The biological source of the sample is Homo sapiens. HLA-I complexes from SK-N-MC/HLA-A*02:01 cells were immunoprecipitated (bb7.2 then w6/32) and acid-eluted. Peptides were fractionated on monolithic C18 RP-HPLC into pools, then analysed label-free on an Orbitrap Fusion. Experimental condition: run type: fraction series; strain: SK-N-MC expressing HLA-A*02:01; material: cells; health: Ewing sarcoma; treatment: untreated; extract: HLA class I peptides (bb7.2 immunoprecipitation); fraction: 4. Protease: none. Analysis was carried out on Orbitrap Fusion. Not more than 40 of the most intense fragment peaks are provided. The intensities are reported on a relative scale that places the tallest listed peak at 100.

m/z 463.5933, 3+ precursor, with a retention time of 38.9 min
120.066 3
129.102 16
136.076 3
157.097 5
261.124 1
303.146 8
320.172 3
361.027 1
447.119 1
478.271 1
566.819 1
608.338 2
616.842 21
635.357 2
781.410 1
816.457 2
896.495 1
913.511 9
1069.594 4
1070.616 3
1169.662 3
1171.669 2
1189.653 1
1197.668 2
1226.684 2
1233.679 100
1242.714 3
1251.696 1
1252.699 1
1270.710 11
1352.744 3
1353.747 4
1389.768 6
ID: GVYRPPGARLTTT
Posterior probability: 90%
PTMs: none
Formula: C61H101N19O18
Theoretical neutral mass: 1387.7572 Da
Mass error: +0.6 ppm
Matched intensity: 27%
Bond coverage: 4 of 12
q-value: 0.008
From protein: Protein CDV3 homolog (CDV3, Q9UKY7)
Position in protein: 167-179
Protein's organism: Homo sapiens
Neutral mass: 1387.758 Da
Order taken from the database: G1-V2, Y3-R4, P6-T12
Identified fragments: 120.066 y1, 129.102 a2, 136.076 imm(Y), 157.097 b2, 616.842 y11++, 635.357 b12++, 816.457 y8, 913.511 y9, 1251.696 b12-H2O, 1252.699 b12-H2O iso1